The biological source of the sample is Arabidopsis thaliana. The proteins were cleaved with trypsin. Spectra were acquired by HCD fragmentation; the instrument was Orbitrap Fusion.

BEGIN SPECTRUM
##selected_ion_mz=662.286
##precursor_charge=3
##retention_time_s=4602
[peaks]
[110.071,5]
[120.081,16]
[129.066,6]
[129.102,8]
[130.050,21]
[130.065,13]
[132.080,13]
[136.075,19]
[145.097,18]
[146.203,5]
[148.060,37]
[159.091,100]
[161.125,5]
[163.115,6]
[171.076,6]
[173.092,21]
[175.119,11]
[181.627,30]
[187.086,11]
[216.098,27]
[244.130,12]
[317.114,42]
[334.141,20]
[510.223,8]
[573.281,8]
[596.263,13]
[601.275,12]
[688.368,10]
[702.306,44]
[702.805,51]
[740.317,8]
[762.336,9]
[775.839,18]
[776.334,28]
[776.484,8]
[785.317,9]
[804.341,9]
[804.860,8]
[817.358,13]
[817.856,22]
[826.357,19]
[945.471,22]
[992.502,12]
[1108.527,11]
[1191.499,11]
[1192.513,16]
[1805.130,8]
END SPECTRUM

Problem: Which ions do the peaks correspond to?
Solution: 110.071 imm. H, 120.081 imm. F, 130.050 y1-H2O, 136.075 imm. Y, 145.097 a2, 148.060 y1, 159.091 imm. W, 173.092 b2, 244.130 b3, 334.141 y2, 573.281 a6, 596.263 b11 2+, 601.275 b6, 702.306 b13 2+, 702.805 b13 2+ iso1, 775.839 b14 2+, 776.334 y6-H2O, 817.358 b15-H2O 2+, 817.856 b15-NH3 2+, 826.357 b15 2+

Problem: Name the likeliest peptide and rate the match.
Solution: TAAYGHFGRDDPDFTWE, firm, 99%